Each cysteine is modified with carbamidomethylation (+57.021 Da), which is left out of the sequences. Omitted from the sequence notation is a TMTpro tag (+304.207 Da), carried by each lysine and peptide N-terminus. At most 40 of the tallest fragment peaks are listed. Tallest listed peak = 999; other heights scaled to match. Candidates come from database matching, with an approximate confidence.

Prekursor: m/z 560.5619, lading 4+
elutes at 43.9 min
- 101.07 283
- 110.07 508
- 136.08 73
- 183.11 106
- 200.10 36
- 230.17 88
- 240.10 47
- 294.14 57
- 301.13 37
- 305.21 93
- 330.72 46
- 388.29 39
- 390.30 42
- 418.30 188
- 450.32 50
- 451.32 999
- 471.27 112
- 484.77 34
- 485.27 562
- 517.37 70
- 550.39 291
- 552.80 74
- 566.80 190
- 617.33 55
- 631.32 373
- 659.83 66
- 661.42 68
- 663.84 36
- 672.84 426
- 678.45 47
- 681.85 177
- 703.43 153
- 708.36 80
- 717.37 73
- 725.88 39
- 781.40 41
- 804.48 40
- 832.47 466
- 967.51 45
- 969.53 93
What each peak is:
451.32: y1
550.39: y2
678.45: y3
418.30: b1
517.37: b2
703.43: b4
832.47: b5
969.53: b6
485.27: b6²⁺
566.80: b7²⁺
631.32: b8²⁺
681.85: b9²⁺
717.37: b10²⁺
781.40: b11²⁺
661.42: y3-NH3
672.84: b9-H2O²⁺
708.36: b10-H2O²⁺
390.30: a1
804.48: a5
200.10: int AQ
301.13: int HY
101.07: Imm-Q
110.07: Imm-H
136.08: Imm-Y
305.21: cleaved tag
Peptide call: IVGEEHYETAQQVK - very high, 99%
Modifications: only the fixed ones | Precursor mass error: +1.9 ppm | Explained intensity: 86% | Backbone bonds with an ion: 12 of 13 | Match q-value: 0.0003 | From protein: ATP synthase subunit beta, chloroplastic (atpB, P19366) | Position in protein: 379-392 | Stretches of unproven order: G3-E4

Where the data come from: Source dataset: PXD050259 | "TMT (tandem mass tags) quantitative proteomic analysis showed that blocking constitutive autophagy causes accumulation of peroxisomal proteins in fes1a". The sample was obtained from Arabidopsis thaliana. Experimental condition: material: seedlings; medium: MS solid medium. The protein sample was treated with trypsin for digestion. Acquired on Q Exactive HF with HCD.